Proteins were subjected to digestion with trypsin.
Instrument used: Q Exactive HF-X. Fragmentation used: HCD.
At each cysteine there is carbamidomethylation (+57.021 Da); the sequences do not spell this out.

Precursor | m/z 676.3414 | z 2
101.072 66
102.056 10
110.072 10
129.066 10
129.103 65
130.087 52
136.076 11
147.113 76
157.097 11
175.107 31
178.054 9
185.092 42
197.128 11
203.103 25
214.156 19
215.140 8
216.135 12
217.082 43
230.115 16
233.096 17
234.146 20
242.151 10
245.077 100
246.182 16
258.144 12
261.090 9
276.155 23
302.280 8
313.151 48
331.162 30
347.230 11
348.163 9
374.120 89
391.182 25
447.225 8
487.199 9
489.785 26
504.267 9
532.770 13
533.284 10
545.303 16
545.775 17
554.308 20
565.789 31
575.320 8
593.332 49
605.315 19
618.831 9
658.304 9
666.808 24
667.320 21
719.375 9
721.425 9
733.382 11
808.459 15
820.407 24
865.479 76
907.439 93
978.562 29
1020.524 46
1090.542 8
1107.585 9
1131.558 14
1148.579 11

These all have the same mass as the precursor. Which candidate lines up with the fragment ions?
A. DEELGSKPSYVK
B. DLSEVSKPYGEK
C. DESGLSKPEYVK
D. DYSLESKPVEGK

(A)

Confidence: 0.99
Peak assignments: 102.056 -> imm(E), 129.103 -> y1-H2O, 130.087 -> y1-NH3, 136.076 -> imm(Y), 147.113 -> y1, 157.097 -> int PS-CO, 185.092 -> int PS, 216.135 -> int SK, 217.082 -> a2, 245.077 -> b2, 246.182 -> y2, 258.144 -> int LGS, 374.120 -> b3, 447.225 -> int PSYV, 489.785 -> y9(2+), 545.303 -> y10-H2O(2+), 554.308 -> y10(2+), 575.320 -> y5-H2O, 593.332 -> y5, 618.831 -> y11(2+), 721.425 -> y6, 808.459 -> y7, 865.479 -> y8, 978.562 -> y9